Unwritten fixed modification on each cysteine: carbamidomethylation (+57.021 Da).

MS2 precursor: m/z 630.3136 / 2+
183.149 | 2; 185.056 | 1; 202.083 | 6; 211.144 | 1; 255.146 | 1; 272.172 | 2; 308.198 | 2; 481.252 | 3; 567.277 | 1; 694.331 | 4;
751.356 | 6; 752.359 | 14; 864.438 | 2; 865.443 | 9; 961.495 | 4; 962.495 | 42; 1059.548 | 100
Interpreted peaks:
b2 202.083
y7 751.356
y9 961.495
y6 694.331
y9^2 481.252
y8 864.438
y2 272.172
y2-NH3 255.146
b2-NH3 185.056
Top hit: SNPPLGGAYMPR, 0.99
Chemical formula: C55H86N16O16S
Mass error: -0.2 ppm
Share of listed intensity explained: 15%
Precursor neutral mass: 1258.613 Da
Stretches of unproven order: S1-N2, G7-M10, P11-R12

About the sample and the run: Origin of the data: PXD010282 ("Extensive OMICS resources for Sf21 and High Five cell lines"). Organisms in this study: Spodoptera frugiperda and Trichoplusia ni. Sample details: strain: High Five; material: cells; extract: tryptic peptides, high pH reversed-phase prefractionated; method: MaxQuant Andromeda peak list, HCD FTMS. Proteolysis was carried out with trypsin. The software merged each recognised isotope cluster into one peak at charge 1.